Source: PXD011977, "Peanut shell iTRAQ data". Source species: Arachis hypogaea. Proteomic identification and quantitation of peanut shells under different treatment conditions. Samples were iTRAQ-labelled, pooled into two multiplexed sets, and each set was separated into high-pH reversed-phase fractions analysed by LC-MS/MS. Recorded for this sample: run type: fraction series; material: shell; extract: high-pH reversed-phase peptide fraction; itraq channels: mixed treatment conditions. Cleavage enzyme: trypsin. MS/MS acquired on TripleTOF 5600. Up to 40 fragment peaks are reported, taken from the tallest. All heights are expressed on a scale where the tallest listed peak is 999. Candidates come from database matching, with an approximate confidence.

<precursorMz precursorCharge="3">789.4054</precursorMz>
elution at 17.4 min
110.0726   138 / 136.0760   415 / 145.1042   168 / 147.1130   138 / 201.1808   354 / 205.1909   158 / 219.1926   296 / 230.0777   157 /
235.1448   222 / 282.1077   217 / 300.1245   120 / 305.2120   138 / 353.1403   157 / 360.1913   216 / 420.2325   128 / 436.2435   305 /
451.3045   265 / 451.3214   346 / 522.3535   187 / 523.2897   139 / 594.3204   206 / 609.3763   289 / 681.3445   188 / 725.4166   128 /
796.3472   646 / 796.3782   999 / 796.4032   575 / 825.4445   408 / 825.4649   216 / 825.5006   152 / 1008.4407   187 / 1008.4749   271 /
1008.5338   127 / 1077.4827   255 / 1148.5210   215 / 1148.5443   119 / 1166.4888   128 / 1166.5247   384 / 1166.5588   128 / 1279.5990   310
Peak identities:
mz,ion
136.0760,imm Y
305.2120,cleaved tag
451.3214,y1
522.3535,y2
523.2897,b2
594.3204,b3
609.3763,y3
681.3445,b4
796.3782,b5
825.4649,y5
1008.4749,b7
1077.4827,b8-H2O
1148.5210,b9-H2O
1166.5247,b9
1279.5990,b10
ID: [+304.2054]-MSASDPN[+0.9840]SAIYVTDSAK[+304.2054] (0.98)
Modified residues: an iTRAQ 8-plex tag on the N-terminus, deamidation on N7 and an iTRAQ 8-plex tag on K17
Molecular formula: C87[13C]14H164N24[15N]2O36S
Theoretical neutral mass: 2365.1933 Da
Share of listed intensity explained: 45%
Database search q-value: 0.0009
Measured neutral mass: 2365.194 Da
Residues whose order the peaks leave open: M1-S2, P6-N7, S8-A9, Y11-V12, T13-D14